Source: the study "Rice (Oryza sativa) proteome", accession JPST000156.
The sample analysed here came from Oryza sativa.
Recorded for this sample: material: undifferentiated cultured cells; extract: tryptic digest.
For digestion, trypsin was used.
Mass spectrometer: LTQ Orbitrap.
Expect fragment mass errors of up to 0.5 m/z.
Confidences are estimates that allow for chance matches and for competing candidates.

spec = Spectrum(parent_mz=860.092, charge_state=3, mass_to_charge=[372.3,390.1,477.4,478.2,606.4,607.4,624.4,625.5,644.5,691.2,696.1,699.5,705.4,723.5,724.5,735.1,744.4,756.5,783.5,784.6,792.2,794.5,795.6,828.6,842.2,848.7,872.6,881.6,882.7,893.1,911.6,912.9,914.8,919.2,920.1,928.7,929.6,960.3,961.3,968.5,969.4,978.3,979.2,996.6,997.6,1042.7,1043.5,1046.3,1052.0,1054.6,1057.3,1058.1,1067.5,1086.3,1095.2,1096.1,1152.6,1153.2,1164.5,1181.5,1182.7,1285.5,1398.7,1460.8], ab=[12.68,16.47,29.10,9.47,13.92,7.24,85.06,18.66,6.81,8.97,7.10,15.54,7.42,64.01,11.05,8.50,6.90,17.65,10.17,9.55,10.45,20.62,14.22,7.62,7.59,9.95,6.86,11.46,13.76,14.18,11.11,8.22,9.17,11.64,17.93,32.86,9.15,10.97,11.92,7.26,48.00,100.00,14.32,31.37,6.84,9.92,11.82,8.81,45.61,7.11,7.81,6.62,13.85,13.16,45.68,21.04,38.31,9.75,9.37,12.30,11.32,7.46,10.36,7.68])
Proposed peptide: VKNELDELDDLLNADSAVFSNTR
Estimated confidence: 99%
PTMs: none; Formula: C109H176N30O42; Monoisotopic mass: 2577.2558 Da; Bonds covered: 11 of 22
Fragment assignments: 372.3 (y3-H2O); 477.4 (y4); 478.2 (y4 isotope); 606.4 (y5-H2O); 624.4 (y5); 625.5 (y5 isotope); 699.5 (b6 or b12++); 723.5 (y6); 724.5 (y6 isotope); 756.5 (b13++); 792.2 (b14++); 794.5 (y7); 828.6 (b7); 881.6 (y8); 893.1 (b16++); 928.7 (b17++); 978.3 (b18++); 996.6 (y9); 997.6 (y9 isotope); 1042.7 (b19-H2O++); 1052.0 (b19++); 1054.6 (y19++); 1067.5 (y10); 1086.3 (b20-H2O++); 1095.2 (b20++); 1181.5 (y11); 1182.7 (y11 isotope)